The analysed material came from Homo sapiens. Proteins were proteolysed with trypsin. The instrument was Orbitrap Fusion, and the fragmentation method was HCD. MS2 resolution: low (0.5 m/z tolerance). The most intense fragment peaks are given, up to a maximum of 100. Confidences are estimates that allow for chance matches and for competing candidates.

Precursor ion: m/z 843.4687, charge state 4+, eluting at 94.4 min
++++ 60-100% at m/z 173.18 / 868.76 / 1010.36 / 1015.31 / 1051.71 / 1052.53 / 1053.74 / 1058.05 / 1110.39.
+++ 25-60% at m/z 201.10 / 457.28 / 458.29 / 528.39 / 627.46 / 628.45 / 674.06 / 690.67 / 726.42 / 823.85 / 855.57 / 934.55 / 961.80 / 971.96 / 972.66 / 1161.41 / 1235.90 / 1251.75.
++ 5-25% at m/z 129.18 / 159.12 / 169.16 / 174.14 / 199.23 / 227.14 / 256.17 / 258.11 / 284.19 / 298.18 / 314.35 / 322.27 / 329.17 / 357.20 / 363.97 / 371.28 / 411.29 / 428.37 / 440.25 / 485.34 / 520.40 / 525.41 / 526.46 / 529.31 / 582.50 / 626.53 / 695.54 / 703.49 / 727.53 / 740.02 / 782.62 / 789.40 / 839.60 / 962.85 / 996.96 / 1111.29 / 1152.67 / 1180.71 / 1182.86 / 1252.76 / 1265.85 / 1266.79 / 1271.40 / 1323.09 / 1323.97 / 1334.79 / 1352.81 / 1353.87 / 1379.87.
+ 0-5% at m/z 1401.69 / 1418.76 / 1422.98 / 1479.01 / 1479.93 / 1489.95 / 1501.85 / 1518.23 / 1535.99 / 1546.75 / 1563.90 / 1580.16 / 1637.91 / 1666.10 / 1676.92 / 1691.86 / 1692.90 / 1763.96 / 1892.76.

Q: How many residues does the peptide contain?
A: 31 residues in total.

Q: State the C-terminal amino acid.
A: K = lysine.

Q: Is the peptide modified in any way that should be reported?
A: No modifications to list.

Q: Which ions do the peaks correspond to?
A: 457.28 is y4, 528.39 is y5 +A, 627.46 is y6 +V, 314.35 is y6(2+), 726.42 is y7 +V, 363.97 is y7(2+), 855.57 is y8 +E, 428.37 is y8(2+), 1051.71 is y10 +PV, 526.46 is y10(2+), 1180.71 is y11 +E, 1251.75 is y12 +A, 626.53 is y12(2+), 1379.87 is y13 +K, 690.67 is y13(2+), 1479.01 is y14 +V, 740.02 is y14(2+), 868.76 is y17(2+) +GAE, 961.80 is y18(2+) +W, 1010.36 is y19(2+) +P, 674.06 is y19(3+), 1110.39 is y21(2+) +LS, 823.85 is y23(3+) +HI, 934.55 is y26(3+) +FLA, 971.96 is y27(3+) +L, 1015.31 is y28(3+) +E, 1058.05 is y29(3+) +Q, 201.10 is b2 +SL, 329.17 is b3 +Q, 520.40 is b9(2+), 1152.67 is b10 +I, 1265.85 is b11 +L, 1352.81 is b12 +S, 1763.96 is b16, 996.96 is b18(2+) +EV, 1323.09 is b24(2+), 129.18 is y1-H2O, 1334.79 is b12-H2O, 173.18 is a2, 440.25 is b4-H2O or y4-NH3, 159.12 is imm(W), 529.31 is y5 isotope, 628.45 is y6 isotope, 727.53 is y7 isotope, 1252.76 is y12 isotope, 1266.79 is b11 isotope, 1353.87 is b12 isotope

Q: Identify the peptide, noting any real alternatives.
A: SLQELFLAHILSPWGAEVKAEPVEVVAPRGK
Reliability: 99%

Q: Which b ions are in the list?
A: b2, b3, b9, b10, b11, b12, b16, b18 and b24.